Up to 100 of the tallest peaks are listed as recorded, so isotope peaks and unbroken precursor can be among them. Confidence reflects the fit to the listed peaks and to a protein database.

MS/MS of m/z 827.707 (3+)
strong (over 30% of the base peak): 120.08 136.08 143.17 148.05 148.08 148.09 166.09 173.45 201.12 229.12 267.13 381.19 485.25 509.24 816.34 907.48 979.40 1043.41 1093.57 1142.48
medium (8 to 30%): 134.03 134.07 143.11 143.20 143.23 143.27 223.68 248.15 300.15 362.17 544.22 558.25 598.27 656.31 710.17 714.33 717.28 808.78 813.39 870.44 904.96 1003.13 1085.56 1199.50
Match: VEAEDLGVYYC[Carbamidomethyl]FQGSHVPYTF
Conf.: fairly confident, 90%
Chemical formula: C115H157N25O35S; Calculated mass: 2480.0995 Da; Share of listed intensity explained: 43%; Bond coverage: 7 of 20; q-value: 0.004; Stretches of unproven order: V1-E2, E4-D5, L6-G7, Y9-Y19
Interpreted peaks: 136.08 Imm-Y, 120.08 Imm-F, 229.12 b2, 267.13 y2, 166.09 y1, 201.12 a2, 148.08 y1-18, 381.19 int. GSHV, 509.24 y4-18, 300.15 b3, 362.17 int. PYT, 544.22 b5, 813.39 b8, 714.33 b7

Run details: Proteins were cut into peptides with trypsin. Note that the data were acquired on Orbitrap Fusion with HCD fragmentation.